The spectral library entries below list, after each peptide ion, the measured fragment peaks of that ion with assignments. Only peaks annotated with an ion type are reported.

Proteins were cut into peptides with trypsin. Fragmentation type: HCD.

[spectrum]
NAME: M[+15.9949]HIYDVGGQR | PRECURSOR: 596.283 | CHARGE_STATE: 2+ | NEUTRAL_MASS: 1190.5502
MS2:
907.461 <67> "y_8"
794.379 <100> "y_7"
564.284 <18> "parent-CH4SO^2"
522.764 <21> "y_9^2"
516.289 <33> "y_5"
417.220 <12> "y_4"
398.185 <32> "b_3"
334.187 <18> "b_3-CH4SO"
285.101 <42> "b_2"
221.102 <42> "b_2-CH4SO"
175.119 <15> "y_1"
136.075 <16> "imm(Y)"
110.071 <8> "imm(H)"
Probability: 99%

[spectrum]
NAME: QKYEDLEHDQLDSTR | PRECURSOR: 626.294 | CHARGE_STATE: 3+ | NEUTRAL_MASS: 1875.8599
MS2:
834.402 <27> "y_7"
810.865 <50> "y_13^2"
777.365 <26> "b_6"
729.332 <19> "y_12^2"
719.370 <15> "y_6"
620.624 <100> "parent-NH3^3"
620.292 <60> "parent-H2O^3"
607.292 <20> "y_10^2"
591.311 <15> "y_5"
486.231 <19> "y_8^2"
240.135 <27> "b_2-NH3"
239.151 <16> "b_2-H2O"
175.119 <29> "y_1"
120.080 <33> "b_2-H2O^2"
110.071 <13> "imm(H)"
Probability: 99%

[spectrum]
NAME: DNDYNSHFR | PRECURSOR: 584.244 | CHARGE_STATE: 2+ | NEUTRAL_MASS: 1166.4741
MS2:
938.408 <61> "y_7"
823.383 <86> "y_6"
660.320 <100> "y_5"
575.726 <61> "parent-NH3^2"
546.278 <52> "y_4"
459.241 <39> "y_3"
345.104 <62> "b_3"
230.076 <49> "b_2"
175.119 <51> "y_1"
136.075 <47> "imm(Y)"
Probability: 99%

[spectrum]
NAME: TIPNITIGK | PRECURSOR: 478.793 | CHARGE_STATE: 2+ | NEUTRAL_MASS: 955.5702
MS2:
742.449 <55> "y_7"
645.396 <9> "y_6"
531.351 <7> "y_5"
521.313 <7> "b_5-H2O"
426.238 <11> "b_4"
418.269 <6> "y_4"
408.224 <9> "b_4-H2O"
371.728 <51> "y_7^2"
363.214 <8> "y_7-NH3^2"
325.187 <7> "internal-IPN"
317.217 <5> "y_3"
215.139 <19> "b_2"
204.134 <8> "y_2"
201.122 <6> "y_4-NH3^2"
197.128 <6> "b_2-H2O"
187.144 <100> "a_2"
186.124 <6> "y_2-H2O"
147.112 <18> "y_1"
130.086 <10> "y_1-NH3"
129.102 <26> "y_1-H2O"
86.096 <70> "imm(L/I)"
84.080 <8> "imm(K-NH3)"
Probability: 99%